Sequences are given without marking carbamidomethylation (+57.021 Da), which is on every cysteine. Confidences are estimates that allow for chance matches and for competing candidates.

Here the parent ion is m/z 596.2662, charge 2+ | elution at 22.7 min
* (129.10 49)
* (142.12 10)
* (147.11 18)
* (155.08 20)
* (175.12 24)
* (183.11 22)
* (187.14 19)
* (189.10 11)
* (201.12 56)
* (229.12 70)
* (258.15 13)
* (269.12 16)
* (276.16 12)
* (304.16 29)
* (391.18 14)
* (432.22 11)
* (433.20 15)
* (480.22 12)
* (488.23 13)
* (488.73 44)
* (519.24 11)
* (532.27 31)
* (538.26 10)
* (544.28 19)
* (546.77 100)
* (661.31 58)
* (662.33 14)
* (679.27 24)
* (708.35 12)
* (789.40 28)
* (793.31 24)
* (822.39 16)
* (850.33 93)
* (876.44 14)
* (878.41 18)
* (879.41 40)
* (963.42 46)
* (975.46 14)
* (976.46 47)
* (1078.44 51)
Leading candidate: IDLGNCQDEK, probability 99%
Formula: C47H78N14O20S
Mass error: -5.0 ppm
Matched intensity: 42%
Protein match: LIM and calponin homology domains-containing protein 1 (LIMCH1, Q9UPQ0)
Protein positions: 858-867
Fragment matches: 850.33 = y7 | 229.12 = b2 | 201.12 = a2 | 1078.44 = y9 | 129.10 = y1-H2O | 963.42 = y8 | 679.27 = y5 | 793.31 = y6 | 147.11 = y1 | 391.18 = y3 | 258.15 = y2-H2O | 276.16 = y2 | 519.24 = y4

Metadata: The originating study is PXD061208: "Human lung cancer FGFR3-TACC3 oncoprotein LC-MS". The biological source of the sample is Homo sapiens. RIPA lysis, anti-FLAG M2 bead immunoprecipitation, FASP trypsin digestion; nanoLC (C18, 60 min gradient) on Orbitrap Exploris 480 with FAIMS (-40/-60 V), DDA HCD, label-free. Conditions of this sample: strain: A549; material: cell lysate immunoprecipitate; genotype: FGFR3 overexpression; extract: anti-FLAG immunoprecipitation. For digestion, trypsin was used. Instrument = Orbitrap Exploris 480; fragmentation = HCD.